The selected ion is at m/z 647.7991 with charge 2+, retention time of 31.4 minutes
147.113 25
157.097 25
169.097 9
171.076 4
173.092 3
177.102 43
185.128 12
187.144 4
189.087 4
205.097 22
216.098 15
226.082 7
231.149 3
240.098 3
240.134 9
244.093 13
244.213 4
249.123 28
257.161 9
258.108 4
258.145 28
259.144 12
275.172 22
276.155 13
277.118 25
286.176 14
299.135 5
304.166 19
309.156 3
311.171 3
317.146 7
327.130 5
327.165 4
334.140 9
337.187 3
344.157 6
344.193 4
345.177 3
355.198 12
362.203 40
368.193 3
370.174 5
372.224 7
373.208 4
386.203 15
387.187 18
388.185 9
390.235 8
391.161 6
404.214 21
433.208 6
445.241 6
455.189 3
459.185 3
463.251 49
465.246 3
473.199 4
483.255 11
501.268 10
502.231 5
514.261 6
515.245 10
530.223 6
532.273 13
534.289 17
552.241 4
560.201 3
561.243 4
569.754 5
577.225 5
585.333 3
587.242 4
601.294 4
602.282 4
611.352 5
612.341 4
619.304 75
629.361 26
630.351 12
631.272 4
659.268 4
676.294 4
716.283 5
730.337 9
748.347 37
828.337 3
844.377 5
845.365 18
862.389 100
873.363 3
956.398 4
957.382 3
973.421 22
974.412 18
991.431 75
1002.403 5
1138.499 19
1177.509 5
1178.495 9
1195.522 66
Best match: VGFENESQQEK
Probability correct: 0.99
Molecular formula: C54H83N15O22
Error: -0.0 ppm
Bonds covered: 10 of 10
Source protein: Uncharacterized protein (EHI_155310, C4LW84)
Location: 160-170
Peak assignments: 862.389 is y(7) | 991.431 is y(8) | 619.304 is y(5) | 1195.522 is y(10) | 177.102 is internal-GF-28 | 748.347 is y(6) | 258.145 is y(2)-18 | 249.123 is internal-FE-28 | 147.113 is y(1) | 277.118 is internal-FE | 157.097 is b(2) | 973.421 is y(8)-18 | 205.097 is internal-GF | 404.214 is y(3) | 304.166 is b(3) | 1138.499 is y(9) | 974.412 is y(8)-17 | 845.365 is y(7)-17 | 387.187 is y(3)-17 | 386.203 is y(3)-18 | 216.098 is internal-SQ | 276.155 is y(2) | 532.273 is y(4) | 244.093 is internal-EN | 515.245 is y(4)-17 | 730.337 is y(6)-18 | 1178.495 is y(10)-17 | 334.140 is internal-GFE | 226.082 is internal-EN-18 | 530.223 is b(5)-17 | 514.261 is y(4)-18 | 433.208 is b(4) | 344.157 is internal-SQQ | 391.161 is internal-FEN | 569.754 is y(9)(2+) | 1177.509 is y(10)-18 | 844.377 is y(7)-18 | 602.282 is y(5)-17 | 561.243 is y(9)-17(2+) | 473.199 is internal-ESQQ | 258.108 is internal-QE | 676.294 is b(6) | 659.268 is b(6)-17 | 601.294 is y(5)-18 | 240.098 is internal-QE-18 | 459.185 is internal-NESQ

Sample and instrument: The biological source of the sample is Entamoeba histolytica HM-1:IMSS. The sample: strain: HM-1:IMSS; material: trophozoites; genotype: empty vector (pEhEx-HA mock); treatment: DSP crosslinking; medium: BIS medium; extract: anti-HA co-immunoprecipitation eluate. Proteins were proteolysed with trypsin. For these measurements the instrument was Orbitrap Fusion Lumos.